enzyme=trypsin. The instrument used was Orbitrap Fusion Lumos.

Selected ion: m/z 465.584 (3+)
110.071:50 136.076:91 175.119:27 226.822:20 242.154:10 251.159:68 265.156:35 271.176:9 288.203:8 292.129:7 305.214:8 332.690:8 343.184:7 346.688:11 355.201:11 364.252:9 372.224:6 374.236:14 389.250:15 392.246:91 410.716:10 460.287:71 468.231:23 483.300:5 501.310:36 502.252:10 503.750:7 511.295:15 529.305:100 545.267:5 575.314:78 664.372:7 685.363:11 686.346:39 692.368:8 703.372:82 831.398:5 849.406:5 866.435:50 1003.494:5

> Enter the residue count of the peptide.
9 residues long.

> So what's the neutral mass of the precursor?
The m/z less the proton mass (1.00728), all multiplied by 3, is 1393.730 Da.

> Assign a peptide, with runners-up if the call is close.
(+304.21)-SHYQDATLR [confident]

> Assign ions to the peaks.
[(529.305, "b2"), (136.076, "immonium Y"), (392.246, "b1"), (703.372, "y6"), (575.314, "y5"), (460.287, "y4"), (866.435, "y7"), (110.071, "immonium H"), (686.346, "y6-17"), (501.310, "a2"), (265.156, "b2(2+)"), (175.119, "y1"), (468.231, "b5(2+)"), (511.295, "b2-18"), (389.250, "y3"), (685.363, "y6-18"), (346.688, "b3(2+)"), (502.252, "y8(2+)"), (410.716, "b4(2+)"), (364.252, "a1"), (271.176, "y2-17"), (305.214, "tag ion"), (692.368, "b3"), (288.203, "y2"), (503.750, "b6(2+)"), (664.372, "a3"), (292.129, "YQ internal"), (343.184, "y6-18(2+)"), (372.224, "y3-17"), (1003.494, "y8"), (545.267, "b7-18(2+)"), (849.406, "y7-17")]

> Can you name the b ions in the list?
b1, b2, b3, b4, b5 and b6.